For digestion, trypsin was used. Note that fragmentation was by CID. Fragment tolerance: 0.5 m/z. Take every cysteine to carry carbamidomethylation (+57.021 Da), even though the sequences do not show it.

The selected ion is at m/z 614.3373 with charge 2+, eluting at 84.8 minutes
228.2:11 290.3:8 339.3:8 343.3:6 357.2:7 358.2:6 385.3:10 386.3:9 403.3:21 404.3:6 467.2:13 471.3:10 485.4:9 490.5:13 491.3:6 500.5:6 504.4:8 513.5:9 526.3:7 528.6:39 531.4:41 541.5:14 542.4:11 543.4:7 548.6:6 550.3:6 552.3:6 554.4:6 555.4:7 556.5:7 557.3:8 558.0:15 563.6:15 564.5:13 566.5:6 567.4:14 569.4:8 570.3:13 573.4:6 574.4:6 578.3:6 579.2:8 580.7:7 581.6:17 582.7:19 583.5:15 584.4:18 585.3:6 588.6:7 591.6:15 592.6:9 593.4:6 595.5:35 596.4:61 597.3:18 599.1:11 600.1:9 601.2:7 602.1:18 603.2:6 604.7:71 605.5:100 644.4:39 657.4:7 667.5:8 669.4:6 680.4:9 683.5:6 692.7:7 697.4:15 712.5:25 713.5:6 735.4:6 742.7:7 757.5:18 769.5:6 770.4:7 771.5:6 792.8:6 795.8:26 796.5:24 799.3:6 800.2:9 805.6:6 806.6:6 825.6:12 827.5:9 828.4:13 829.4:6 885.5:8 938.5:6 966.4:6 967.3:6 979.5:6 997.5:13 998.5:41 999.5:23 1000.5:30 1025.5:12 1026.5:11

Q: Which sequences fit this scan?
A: INDQLLQLDR
Confidence in the match: 0.99
Competing matches: n/a

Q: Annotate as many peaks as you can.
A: [(228.2, "b2"), (290.3, "y2"), (343.3, "b3"), (385.3, "y3-H2O"), (403.3, "y3"), (404.3, "y3 M+1"), (471.3, "b4"), (531.4, "y4"), (558.0, "y9^2+"), (567.4, "b5-NH3"), (584.4, "b5"), (585.3, "b5 M+1"), (605.5, "precursor-H2O^2+"), (644.4, "y5"), (669.4, "a6"), (680.4, "b6-NH3"), (697.4, "b6"), (757.5, "y6"), (825.6, "b7"), (885.5, "y7"), (938.5, "b8"), (1000.5, "y8")]

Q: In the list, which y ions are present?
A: y2, y3, y4, y5, y6, y7, y8 and y9.

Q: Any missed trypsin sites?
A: None present.